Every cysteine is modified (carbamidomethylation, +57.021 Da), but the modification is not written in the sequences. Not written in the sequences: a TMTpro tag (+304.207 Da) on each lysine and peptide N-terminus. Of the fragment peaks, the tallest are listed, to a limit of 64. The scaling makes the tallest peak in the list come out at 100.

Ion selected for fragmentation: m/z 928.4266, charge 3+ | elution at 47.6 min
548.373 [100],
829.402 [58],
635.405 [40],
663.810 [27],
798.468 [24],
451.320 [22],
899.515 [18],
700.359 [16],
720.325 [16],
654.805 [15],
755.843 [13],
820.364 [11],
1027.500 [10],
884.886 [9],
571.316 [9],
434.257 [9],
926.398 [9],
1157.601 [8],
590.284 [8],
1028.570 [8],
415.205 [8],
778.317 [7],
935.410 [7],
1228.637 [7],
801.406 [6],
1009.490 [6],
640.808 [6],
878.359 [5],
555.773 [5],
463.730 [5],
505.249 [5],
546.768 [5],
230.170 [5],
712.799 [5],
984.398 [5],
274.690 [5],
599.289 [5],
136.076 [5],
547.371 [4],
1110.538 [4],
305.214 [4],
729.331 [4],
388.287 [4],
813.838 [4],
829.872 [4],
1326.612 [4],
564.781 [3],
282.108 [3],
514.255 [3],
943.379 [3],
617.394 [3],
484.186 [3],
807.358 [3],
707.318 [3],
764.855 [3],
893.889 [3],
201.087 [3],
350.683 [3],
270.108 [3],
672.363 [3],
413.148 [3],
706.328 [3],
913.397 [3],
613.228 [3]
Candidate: EHEEPTTS(+79.97)EMAEETYSPK (confidence 50%); alternatively EHEEPTT(+79.97)SEMAEETYSPK (confidence 40%); alternatively EHEEPT(+79.97)TSEMAEETYSPK (confidence 5%)
The site of the modification is ambiguous.
Neutral mass: 2782.258 Da
Assignments, assuming the first: imm(Y) (136.076), int. AE (201.087), y2 2+ (274.690), whole tag (305.214), b3 2+ (350.683), b4 2+ (415.205), b1 (434.257), y1 (451.320), b5 2+ (463.730), b6-H2O 2+ (505.249), b6 2+ (514.255), y2 (548.373), b7-H2O 2+ (555.773), b7 2+ (564.781), b2 (571.316), b8-H3PO4 2+ (599.289), y3-H2O (617.394), y3 (635.405), b9-H3PO4 2+ (663.810), a3 (672.363), b3 (700.359), b9 2+ (712.799), b10-H3PO4 2+ (729.331), b11-H3PO4 2+ (764.855), b10 2+ (778.317), y4 (798.468), a4 (801.406), b11 2+ (813.838), b4 (829.402), b12 2+ (878.359), b13-H3PO4 2+ (893.889), y5 (899.515), b14-H2O 2+ (984.398), b6-H2O (1009.490), b6 (1027.500), b7-H2O (1110.538), y7 (1157.601), y8 (1228.637), b9-H3PO4 (1326.612)

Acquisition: The origin of the sample is Homo sapiens. Conditions of this sample: run type: fraction series; extract: Fe-NTA phosphopeptide enrichment; fraction: 17. Enzymatic digestion was performed using trypsin. Acquired on Orbitrap Ascend with HCD.